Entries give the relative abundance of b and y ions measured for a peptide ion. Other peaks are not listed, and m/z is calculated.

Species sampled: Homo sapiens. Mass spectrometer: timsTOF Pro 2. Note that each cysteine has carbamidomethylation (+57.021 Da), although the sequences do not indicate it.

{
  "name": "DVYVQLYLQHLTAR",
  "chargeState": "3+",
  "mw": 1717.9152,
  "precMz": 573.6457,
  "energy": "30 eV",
  "mz": [378.166, 460.288, 501.280, 597.347, 621.851, 725.405, 838.489, 1001.553, 1242.695],
  "intensity": [0.47, 0.18, 0.85, 0.20, 1.00, 0.80, 0.73, 0.62, 0.22],
  "ann": ["b_3", "y_4", "y_8++", "y_5", "y_10++", "y_6", "y_7", "y_8", "y_10"]
}

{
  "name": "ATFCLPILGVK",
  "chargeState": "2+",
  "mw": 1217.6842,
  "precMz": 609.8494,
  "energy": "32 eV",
  "mz": [303.203, 416.287, 593.275, 626.424, 739.508, 899.538, 1046.607],
  "intensity": [0.34, 0.57, 0.59, 1.00, 0.65, 0.62, 0.62],
  "ann": ["y_3", "y_4", "b_5", "y_6", "y_7", "y_8", "y_9"]
}

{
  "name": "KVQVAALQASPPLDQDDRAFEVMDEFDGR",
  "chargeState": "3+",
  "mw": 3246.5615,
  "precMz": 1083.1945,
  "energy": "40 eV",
  "mz": [356.229, 455.298, 597.372, 623.278, 710.456, 736.335, 915.392, 996.584, 1140.585, 1170.016, 1269.564, 1326.106, 1446.677, 1451.208, 1508.721, 1510.706],
  "intensity": [0.93, 0.14, 0.29, 0.16, 0.58, 0.62, 0.39, 0.26, 0.46, 0.71, 0.13, 0.34, 0.41, 0.29, 1.00, 0.16],
  "ann": ["b_3", "b_4", "b_6", "y_5", "b_7", "y_12++", "y_15++", "b_10", "b_21++", "y_20++", "y_22++", "y_23++", "y_26++", "b_26++", "b_27++", "y_27++"]
}

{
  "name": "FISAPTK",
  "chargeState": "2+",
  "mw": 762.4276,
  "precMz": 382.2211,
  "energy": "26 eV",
  "mz": [248.160, 345.213, 416.250, 503.282, 616.366],
  "intensity": [0.21, 1.00, 0.60, 0.58, 0.94],
  "ann": ["y_2", "y_3", "y_4", "y_5", "y_6"]
}

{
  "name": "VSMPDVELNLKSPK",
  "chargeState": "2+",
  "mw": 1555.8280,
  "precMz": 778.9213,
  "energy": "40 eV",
  "mz": [187.108, 331.198, 415.201, 459.293, 572.377, 686.420, 799.504, 928.546, 1027.615, 1142.642, 1239.694, 1313.677, 1370.735],
  "intensity": [0.11, 1.00, 0.11, 0.12, 0.13, 0.26, 0.11, 0.54, 0.56, 0.61, 0.97, 0.48, 0.46],
  "ann": ["b_2", "y_3", "b_4", "y_4", "y_5", "y_6", "y_7", "y_8", "y_9", "y_10", "y_11", "b_12", "y_12"]
}

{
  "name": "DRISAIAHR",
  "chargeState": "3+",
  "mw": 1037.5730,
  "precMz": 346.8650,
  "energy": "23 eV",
  "mz": [272.135, 312.178, 383.215, 385.219, 472.251, 496.299, 543.289, 654.368, 656.373],
  "intensity": [0.20, 0.45, 0.76, 0.51, 0.82, 0.59, 1.00, 0.78, 0.47],
  "ann": ["b_2", "y_2", "y_3", "b_3", "b_4", "y_4", "b_5", "y_6", "b_6"]
}

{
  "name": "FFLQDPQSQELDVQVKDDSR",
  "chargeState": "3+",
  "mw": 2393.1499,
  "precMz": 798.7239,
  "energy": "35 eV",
  "mz": [262.151, 295.144, 377.178, 408.228, 424.217, 492.205, 531.265, 587.807, 620.300, 651.314, 652.328, 719.368, 759.873, 823.903, 847.427, 872.429, 929.943, 946.495, 993.972, 1050.514, 1061.522, 1110.526],
  "intensity": [0.16, 1.00, 0.26, 0.34, 0.19, 0.42, 0.50, 0.31, 0.17, 0.27, 0.26, 0.30, 0.24, 0.50, 0.24, 0.32, 0.34, 0.19, 0.66, 0.07, 0.16, 0.19],
  "ann": ["y_2", "b_2", "y_3", "b_3", "y_7++", "y_4", "y_9++", "y_10++", "y_5", "b_5", "y_11++", "y_6", "y_13++", "y_14++", "y_7", "y_15++", "y_16++", "y_8", "y_17++", "y_18++", "y_9", "b_19++"]
}

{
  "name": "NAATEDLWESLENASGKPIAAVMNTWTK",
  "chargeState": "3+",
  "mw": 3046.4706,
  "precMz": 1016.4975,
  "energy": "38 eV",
  "mz": [358.172, 487.215, 602.242, 616.329, 649.330, 715.326, 879.439, 909.464, 1009.522, 1013.989, 1030.448, 1074.044, 1085.027, 1167.083, 1231.650, 1281.139, 1396.184, 1431.703],
  "intensity": [0.16, 0.99, 0.55, 0.69, 0.32, 0.39, 0.13, 0.14, 0.83, 1.00, 0.40, 0.13, 0.64, 0.58, 0.13, 0.39, 0.51, 0.30],
  "ann": ["b_4", "b_5", "b_6", "y_11++", "y_5", "b_7", "y_7", "y_17++", "y_19++", "b_19++", "b_9", "y_20++", "b_21++", "y_21++", "y_11", "y_23++", "y_25++", "y_26++"]
}

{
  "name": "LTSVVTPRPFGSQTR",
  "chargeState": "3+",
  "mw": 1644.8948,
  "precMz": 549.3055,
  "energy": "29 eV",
  "mz": [302.171, 404.225, 523.281, 573.804, 623.339, 672.873, 716.389, 766.913, 792.400, 1045.554],
  "intensity": [0.50, 0.18, 0.35, 0.98, 1.00, 0.71, 0.98, 0.48, 0.30, 0.33],
  "ann": ["b_3", "y_3", "y_9++", "y_10++", "y_11++", "y_12++", "y_13++", "y_14++", "y_7", "y_9"]
}

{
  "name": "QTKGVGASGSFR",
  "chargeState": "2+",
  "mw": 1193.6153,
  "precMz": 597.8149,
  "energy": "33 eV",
  "mz": [230.114, 322.187, 358.208, 466.241, 514.298, 553.273, 571.320, 624.310, 681.331, 729.389, 780.400, 837.421, 873.442, 965.516, 1066.564],
  "intensity": [0.06, 0.14, 0.05, 0.21, 0.21, 0.34, 0.39, 0.85, 0.74, 0.06, 0.11, 1.00, 0.34, 0.19, 0.17],
  "ann": ["b_2", "y_2", "b_3", "y_4", "b_5", "y_5", "b_6", "y_6", "y_7", "b_8", "y_8", "y_9", "b_10", "y_10", "y_11"]
}

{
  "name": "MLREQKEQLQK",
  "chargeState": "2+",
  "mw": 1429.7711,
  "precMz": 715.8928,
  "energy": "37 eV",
  "mz": [388.255, 516.314, 530.276, 645.357, 658.334, 786.429, 1030.553, 1156.614],
  "intensity": [0.52, 0.83, 0.44, 1.00, 0.20, 0.72, 0.20, 0.19],
  "ann": ["y_3", "y_4", "b_4", "y_5", "b_5", "b_6", "y_8", "b_9"]
}

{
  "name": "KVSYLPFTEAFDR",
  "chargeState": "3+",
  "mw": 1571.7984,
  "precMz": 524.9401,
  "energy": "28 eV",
  "mz": [437.214, 478.266, 491.735, 508.251, 591.350, 637.294, 738.342, 835.471, 885.410, 982.463],
  "intensity": [1.00, 0.39, 0.30, 0.23, 0.19, 0.27, 0.26, 0.15, 0.16, 0.06],
  "ann": ["y_3", "b_4", "y_8++", "y_4", "b_5", "y_5", "y_6", "b_7", "y_7", "y_8"]
}

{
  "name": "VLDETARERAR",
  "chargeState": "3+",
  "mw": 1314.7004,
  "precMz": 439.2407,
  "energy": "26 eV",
  "mz": [344.204, 379.723, 402.257, 430.246, 457.229, 494.768, 531.300, 535.783, 552.281, 608.823, 914.458],
  "intensity": [0.05, 0.13, 0.12, 0.05, 0.14, 0.52, 0.15, 0.34, 1.00, 0.76, 0.19],
  "ann": ["y_5++", "y_6++", "y_3", "y_7++", "b_4", "y_8++", "y_4", "b_9++", "y_9++", "y_10++", "b_8"]
}